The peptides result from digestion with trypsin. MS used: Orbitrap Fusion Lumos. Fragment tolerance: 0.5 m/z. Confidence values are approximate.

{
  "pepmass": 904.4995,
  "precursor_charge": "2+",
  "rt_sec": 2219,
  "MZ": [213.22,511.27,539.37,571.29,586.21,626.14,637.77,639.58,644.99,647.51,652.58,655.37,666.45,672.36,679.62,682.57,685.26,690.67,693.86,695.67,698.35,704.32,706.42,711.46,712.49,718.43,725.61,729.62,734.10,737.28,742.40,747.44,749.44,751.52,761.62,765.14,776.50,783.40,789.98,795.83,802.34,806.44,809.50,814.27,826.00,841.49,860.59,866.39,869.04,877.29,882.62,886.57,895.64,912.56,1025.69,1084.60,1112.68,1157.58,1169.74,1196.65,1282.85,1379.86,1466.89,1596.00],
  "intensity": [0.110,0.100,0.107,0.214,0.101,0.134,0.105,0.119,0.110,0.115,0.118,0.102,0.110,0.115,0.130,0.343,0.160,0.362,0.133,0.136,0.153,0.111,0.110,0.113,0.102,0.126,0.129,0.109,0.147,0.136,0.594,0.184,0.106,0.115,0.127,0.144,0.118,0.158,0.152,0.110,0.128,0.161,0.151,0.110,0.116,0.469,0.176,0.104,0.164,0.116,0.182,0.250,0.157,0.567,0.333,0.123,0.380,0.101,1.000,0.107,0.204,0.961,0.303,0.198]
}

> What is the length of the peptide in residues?
Length: 18 residues.

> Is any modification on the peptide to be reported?
No, there is none to report.

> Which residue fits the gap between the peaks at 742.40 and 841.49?
The match is valine (V): gap 99.09, residue mass 99.07.

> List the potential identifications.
{"VLESPLGSLAVGNPIADR": "99%"}

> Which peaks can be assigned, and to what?
mz,ion
213.22,b2
571.29,y5
639.58,b6
690.67,y14^2
734.10,y15^2
742.40,y7
783.40,b8
841.49,y8
895.64,precursor-H2O^2
912.56,y9
1025.69,y10
1112.68,y11
1169.74,y12
1282.85,y13
1379.86,y14
1466.89,y15
1596.00,y16

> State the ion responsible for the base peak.
The peak at m/z 1169.74 belongs to y12, i.e. the last 12 residues (GSLAVGNPIADR), charge 1+.